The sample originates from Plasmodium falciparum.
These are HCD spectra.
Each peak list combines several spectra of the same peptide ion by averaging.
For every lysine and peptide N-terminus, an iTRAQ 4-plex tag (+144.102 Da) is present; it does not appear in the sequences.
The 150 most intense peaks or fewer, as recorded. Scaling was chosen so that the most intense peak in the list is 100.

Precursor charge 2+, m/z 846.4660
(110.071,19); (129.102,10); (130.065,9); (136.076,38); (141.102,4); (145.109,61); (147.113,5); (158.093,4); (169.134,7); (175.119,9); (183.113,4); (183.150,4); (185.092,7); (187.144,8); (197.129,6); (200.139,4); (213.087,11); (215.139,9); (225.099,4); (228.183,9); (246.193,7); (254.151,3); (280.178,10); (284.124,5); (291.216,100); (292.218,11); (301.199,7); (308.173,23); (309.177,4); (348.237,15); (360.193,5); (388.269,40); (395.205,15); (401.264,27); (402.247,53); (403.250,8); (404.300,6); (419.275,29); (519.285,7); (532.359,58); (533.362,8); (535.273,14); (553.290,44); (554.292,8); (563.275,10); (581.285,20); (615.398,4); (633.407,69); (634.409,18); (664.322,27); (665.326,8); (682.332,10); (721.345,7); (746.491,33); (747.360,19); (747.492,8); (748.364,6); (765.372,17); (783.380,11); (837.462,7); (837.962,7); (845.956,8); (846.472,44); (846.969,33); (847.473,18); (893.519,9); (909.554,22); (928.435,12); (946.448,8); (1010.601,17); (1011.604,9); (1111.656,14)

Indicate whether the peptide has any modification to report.
No.

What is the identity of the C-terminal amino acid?
Lysine (K)

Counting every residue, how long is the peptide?
Residue count: 11.

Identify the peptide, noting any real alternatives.
YSWTTYLTLQK
ID confidence: almost certain, 99%

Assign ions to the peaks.
291.216 = y1, 633.407 = y4, 145.109 = whole tag, 532.359 = y3, 402.247 = y2-NH3, 846.472 = precursor²⁺, 553.290 = a3, 136.076 = immonium Y, 746.491 = y5, 846.969 = precursor²⁺ M+1, 419.275 = y2, 401.264 = y2-H2O, 664.322 = b4-H2O, 308.173 = b1, 909.554 = y6, 581.285 = b3, 847.473 = precursor²⁺ M+2, 634.409 = y4 M+1, 1010.601 = y7, 765.372 = b5-H2O, 395.205 = b2, 1111.656 = y8, 928.435 = b6-H2O, 292.218 = y1 M+1, 783.380 = b5, 280.178 = a1, 682.332 = b4, 563.275 = b3-H2O, 215.139 = internal LT, 1011.604 = y7 M+1, 403.250 = y2-NH3 M+1, 187.144 = internal LT-CO, 554.292 = a3 M+1, 665.326 = b4-H2O M+1, 747.492 = y5 M+1, 533.362 = y3 M+1, 946.448 = b6, 837.462 = precursor-H2O²⁺, 837.962 = precursor-H2O²⁺ M+1, 197.129 = internal LT-H2O, 309.177 = b1 M+1, 615.398 = y4-H2O

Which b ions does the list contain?
b1, b2, b3, b4, b5 and b6.

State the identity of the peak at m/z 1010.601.
m/z 1010.601 is labelled y7, which refers to the last 7 residues (TYLTLQK), charge 1+.

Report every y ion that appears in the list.
y1, y2, y3, y4, y5, y6, y7 and y8.